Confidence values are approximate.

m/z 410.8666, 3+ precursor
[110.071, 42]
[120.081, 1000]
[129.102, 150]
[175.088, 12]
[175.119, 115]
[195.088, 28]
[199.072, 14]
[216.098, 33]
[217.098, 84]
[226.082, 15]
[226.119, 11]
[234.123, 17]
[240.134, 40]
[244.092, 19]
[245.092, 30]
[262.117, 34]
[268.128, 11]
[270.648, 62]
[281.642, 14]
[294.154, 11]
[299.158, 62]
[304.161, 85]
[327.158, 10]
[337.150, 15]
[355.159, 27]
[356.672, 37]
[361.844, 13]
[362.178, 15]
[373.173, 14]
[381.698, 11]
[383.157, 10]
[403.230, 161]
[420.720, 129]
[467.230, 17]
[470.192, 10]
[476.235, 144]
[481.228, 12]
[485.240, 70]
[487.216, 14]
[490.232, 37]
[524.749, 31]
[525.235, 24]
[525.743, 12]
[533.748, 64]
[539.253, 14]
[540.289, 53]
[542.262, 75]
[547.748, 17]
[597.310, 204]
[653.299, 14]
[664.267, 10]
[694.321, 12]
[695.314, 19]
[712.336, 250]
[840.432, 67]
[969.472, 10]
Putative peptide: FNEKDGHVER (0.99)
Modifications: none
Chemical formula: C52H79N17O18
Share of listed intensity explained: 84%
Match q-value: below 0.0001
Protein match: ADP-ribose pyrophosphatase, mitochondrial (Nudt9, Q8BVU5)
Location: 124-133
Protein's organism: Mus musculus
Precursor neutral mass: 1229.578 Da
Residues whose order the peaks leave open: none
Marked peaks:
- imm. H, 110.071
- imm. F, 120.081
- y1, 175.119
- internal GH, 195.088
- internal NE-CO, 216.098
- internal NE-H2O, 226.082
- a2, 234.123
- internal NE, 244.092
- b2-NH3, 245.092
- b2, 262.117
- y4 2+, 270.648
- internal GHV, 294.154
- y5 2+, 299.158
- y2, 304.161
- b6-H2O 2+, 337.150
- internal EKD-H2O, 355.159
- y6 2+, 356.672
- y9 3+, 361.844
- y9 3+ 13C, 362.178
- internal EKD, 373.173
- y3, 403.230
- y7 2+, 420.720
- y8-H2O 2+, 476.235
- y8 2+, 485.240
- internal NEKD, 487.216
- y9-NH3 2+, 533.748
- y4, 540.289
- y9 2+, 542.262
- y5, 597.310
- y6-H2O, 694.321
- y6-NH3, 695.314
- y6, 712.336
- y7, 840.432
- y8, 969.472

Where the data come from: Sample source (organism): Mus musculus. The protein sample was treated with trypsin for digestion. For these measurements the instrument was Orbitrap Exploris 480 and fragmentation was done by HCD.